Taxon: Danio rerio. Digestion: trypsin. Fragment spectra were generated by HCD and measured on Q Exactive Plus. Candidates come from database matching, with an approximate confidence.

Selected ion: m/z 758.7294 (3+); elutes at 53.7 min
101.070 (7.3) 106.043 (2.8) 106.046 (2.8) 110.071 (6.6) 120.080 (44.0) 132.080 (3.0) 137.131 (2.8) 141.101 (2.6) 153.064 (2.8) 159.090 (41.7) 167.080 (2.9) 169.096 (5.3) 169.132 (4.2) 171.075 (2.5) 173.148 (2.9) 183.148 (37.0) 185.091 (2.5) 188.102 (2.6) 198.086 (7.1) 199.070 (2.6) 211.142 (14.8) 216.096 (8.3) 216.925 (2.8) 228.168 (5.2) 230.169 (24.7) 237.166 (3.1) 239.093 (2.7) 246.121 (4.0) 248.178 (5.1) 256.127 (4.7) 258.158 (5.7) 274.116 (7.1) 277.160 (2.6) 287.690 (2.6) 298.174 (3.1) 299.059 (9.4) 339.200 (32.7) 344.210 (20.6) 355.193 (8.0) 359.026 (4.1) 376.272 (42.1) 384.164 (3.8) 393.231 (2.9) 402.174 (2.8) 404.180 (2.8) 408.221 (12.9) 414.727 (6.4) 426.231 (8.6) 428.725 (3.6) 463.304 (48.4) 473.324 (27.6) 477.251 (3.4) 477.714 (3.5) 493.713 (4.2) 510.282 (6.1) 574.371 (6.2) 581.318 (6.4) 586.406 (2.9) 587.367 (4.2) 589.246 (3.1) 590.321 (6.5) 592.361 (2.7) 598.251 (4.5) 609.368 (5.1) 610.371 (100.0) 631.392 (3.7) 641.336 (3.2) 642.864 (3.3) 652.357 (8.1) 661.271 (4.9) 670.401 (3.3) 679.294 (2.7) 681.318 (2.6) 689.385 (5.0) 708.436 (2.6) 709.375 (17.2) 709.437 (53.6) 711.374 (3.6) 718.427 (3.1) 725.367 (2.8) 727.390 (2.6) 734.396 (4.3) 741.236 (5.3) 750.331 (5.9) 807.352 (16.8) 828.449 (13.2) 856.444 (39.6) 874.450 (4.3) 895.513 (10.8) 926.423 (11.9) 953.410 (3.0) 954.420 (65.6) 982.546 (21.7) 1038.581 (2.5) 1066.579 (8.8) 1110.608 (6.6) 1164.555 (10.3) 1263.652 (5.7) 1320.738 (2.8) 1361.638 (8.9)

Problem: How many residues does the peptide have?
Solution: It has 16 residues.

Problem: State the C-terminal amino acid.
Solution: Lysine, written K.

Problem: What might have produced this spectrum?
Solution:
1. [TMT6plex]-NPS[Phospho]AAGFPIQSWVFSK[TMT6plex] | very strong

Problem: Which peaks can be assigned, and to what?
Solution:
immonium Q: 101.070
immonium F: 120.080
immonium W: 159.090
int(PI-CO): 183.148
int(QS-CO): 188.102
int(QS-H2O): 198.086
int(PI): 211.142
int(QS): 216.096
tag ion: 230.169
int(SW-CO): 246.121
int(SW): 274.116
int(PIQ): 339.200
b_1: 344.210
y_1: 376.272
int(QSW-H2O): 384.164
int(QSW): 402.174
int(PIQS): 426.231
y_2: 463.304
b_3-H3PO4: 510.282
b_4-H3PO4: 581.318
y_3-H2O: 592.361
y_3: 610.371
b_5-H3PO4: 652.357
b_4: 679.294
b_6-H3PO4: 709.375
y_4: 709.437
int(PIQSWV): 711.374
b_5: 750.331
b_6: 807.352
b_7-H3PO4: 856.444
y_5: 895.513
a_7: 926.423
b_7: 954.420
y_6: 982.546
b_9-H3PO4: 1066.579
y_7: 1110.608
b_9: 1164.555
y_9: 1320.738
b_11-H2O: 1361.638

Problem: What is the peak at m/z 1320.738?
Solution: m/z 1320.738: y_9, the last 9 residues (PIQSWVFSK), charge 1+.